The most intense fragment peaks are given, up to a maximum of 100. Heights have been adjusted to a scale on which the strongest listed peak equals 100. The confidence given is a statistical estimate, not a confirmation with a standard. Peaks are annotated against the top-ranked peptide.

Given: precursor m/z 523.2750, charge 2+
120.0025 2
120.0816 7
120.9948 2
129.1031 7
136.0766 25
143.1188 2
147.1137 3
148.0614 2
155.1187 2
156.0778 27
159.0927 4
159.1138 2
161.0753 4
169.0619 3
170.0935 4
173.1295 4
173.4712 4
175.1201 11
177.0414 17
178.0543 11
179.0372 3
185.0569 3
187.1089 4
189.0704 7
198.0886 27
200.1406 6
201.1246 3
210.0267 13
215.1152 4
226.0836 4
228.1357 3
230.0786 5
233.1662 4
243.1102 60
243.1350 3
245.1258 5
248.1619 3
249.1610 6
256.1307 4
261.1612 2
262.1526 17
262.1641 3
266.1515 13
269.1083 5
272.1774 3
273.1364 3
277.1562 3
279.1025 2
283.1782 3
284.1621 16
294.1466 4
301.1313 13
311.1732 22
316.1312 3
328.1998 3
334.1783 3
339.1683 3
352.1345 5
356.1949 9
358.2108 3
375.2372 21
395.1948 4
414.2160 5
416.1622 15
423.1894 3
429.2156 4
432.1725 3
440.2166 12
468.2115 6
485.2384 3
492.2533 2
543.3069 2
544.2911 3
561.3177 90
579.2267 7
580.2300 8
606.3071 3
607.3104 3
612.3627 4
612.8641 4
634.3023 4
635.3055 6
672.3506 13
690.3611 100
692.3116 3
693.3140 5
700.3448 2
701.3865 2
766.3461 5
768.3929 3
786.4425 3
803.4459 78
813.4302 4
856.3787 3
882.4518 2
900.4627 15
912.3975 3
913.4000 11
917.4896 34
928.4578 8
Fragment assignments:
  690.3611 y5
  561.3177 y4
  803.4459 y6
  243.1102 b2
  917.4896 y7
  375.2372 y3
  262.1526 y2
  900.4627 y7-NH3
  672.3506 y5-H2O
  175.1201 y1
  356.1949 b3
  468.2115 b4-NH3
  200.1406 int NI-CO
  245.1258 y2-NH3
  215.1152 a2
  429.2156 int IEW
  226.0836 b2-NH3
  173.1295 int IS-CO
  159.0927 Imm-W
  328.1998 a3
  485.2384 b4
  228.1357 int NI
  201.1246 int IS
  316.1312 int EW
  339.1683 b3-NH3
  544.2911 y4-NH3
  358.2108 y3-NH3
  243.1350 int IE
  543.3069 y4-H2O
Proposed sequence: [Carbamidomethyl]-ANIEWISR
Chance of being right: 0.85
Not ruled out: other (0.15)
Mods: carbamidomethylation on the N-terminus; Chemical formula: C46H72N14O14; Bonds covered: 7 of 7; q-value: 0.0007; Measured neutral mass: 1044.535 Da

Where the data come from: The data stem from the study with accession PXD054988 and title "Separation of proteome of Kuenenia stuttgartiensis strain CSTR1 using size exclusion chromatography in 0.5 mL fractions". This sample is of Candidatus Kuenenia stuttgartensis origin. Proteins were subjected to digestion with trypsin. Spectra were acquired by HCD fragmentation; the instrument was Orbitrap Fusion.